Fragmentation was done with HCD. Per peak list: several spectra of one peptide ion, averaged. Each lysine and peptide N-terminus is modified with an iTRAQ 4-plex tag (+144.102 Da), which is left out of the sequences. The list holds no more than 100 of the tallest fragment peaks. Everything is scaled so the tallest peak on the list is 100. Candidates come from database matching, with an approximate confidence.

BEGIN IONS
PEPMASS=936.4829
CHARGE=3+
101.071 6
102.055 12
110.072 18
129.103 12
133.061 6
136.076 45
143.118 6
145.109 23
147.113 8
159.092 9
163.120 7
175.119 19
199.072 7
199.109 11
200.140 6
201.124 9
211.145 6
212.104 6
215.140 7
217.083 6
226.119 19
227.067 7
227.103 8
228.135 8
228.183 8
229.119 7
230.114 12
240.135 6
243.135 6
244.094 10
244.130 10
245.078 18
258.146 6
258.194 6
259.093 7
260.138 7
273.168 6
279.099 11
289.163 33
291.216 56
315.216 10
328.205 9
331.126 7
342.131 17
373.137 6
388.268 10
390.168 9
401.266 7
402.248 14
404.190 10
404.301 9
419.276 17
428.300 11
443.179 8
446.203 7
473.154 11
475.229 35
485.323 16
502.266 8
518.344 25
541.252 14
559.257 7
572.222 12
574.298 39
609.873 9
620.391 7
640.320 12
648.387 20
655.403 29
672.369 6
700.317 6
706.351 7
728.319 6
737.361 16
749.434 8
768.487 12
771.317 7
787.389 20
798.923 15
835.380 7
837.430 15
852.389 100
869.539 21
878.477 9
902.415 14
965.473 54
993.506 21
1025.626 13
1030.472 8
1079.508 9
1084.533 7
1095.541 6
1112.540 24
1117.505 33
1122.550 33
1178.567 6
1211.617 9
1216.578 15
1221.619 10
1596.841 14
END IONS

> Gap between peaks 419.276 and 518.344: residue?
Peak-to-peak difference 99.068; matches valine (V), residue mass 99.068.

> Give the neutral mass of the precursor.
The expression (m/z − 1.00728) × 3 evaluates to 2806.427 Da.

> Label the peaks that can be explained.
852.39,b6+
291.22,y1+
965.47,b7+
136.08,immonium Y
574.30,b4+
475.23,b3+
655.40,y4+
518.34,y3+
1112.54,b8+
145.11,whole tag
869.54,y6+
245.08,int. ED
110.07,immonium H
342.13,int. PED
419.28,y2+
737.36,b5+
798.92,y13++
402.25,y2-NH3+
1596.84,y13+
1025.63,y8+
102.06,immonium E
768.49,y5+
572.22,int. PEDTE
279.10,int. YD
199.11,int. PE-CO
1211.62,b9+
201.12,int. VT
328.21,y4++
227.10,int. PE
228.14,int. VQ
443.18,int. PEDT
401.27,y2-H2O+
199.07,int. DT-H2O
215.14,int. TL
229.12,int. DI
227.07,int. ED-H2O
1084.53,a8+
273.17,b1+
258.15,int. GVT
101.07,immonium Q
217.08,int. DT
240.14,int. GVT-H2O
200.14,int. VQ-CO

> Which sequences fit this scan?
#1 QSDVYDIFVPEDTEGVTLHVQK (confident)

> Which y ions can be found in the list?
y1, y2, y3, y4, y5, y6, y8 and y13.